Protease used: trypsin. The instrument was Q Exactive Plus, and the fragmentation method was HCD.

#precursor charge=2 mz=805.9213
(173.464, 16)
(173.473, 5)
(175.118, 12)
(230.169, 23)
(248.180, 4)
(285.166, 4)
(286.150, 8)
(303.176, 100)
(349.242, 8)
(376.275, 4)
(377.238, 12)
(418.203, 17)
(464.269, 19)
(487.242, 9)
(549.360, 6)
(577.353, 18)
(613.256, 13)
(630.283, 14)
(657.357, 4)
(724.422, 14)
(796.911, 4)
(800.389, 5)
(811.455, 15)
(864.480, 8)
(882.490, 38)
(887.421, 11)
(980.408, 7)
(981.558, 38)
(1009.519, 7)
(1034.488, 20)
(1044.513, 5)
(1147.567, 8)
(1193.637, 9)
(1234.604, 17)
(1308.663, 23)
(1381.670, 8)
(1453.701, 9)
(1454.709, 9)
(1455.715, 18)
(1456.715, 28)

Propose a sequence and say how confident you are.
* [+229.1629]-FSIFSAVPDDQR (0.99)

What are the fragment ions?
y1 = 175.118; y2 = 303.176; y3 = 418.203; y5 = 630.283; y7 = 800.389; y8 = 887.421; y9 = 1034.488; y10 = 1147.567; y11 = 1234.604; b1 = 377.238; b2 = 464.269; b3 = 577.353; b4 = 724.422; b5 = 811.455; b6 = 882.490; b7 = 981.558; b9 = 1193.637; b10 = 1308.663; y2-H2O = 285.166; y2-NH3 = 286.150; y5-NH3 = 613.256; b6-H2O = 864.480; a1 = 349.242; a3 = 549.360; prec-H2O²⁺ = 796.911; whole tag = 230.169

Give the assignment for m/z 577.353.
m/z: 577.353 | Ion: b3 | Description: the first 3 residues (FSI), charge 1+

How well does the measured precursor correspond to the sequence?
Calculated m/z: 805.9224; error: -1.4 ppm.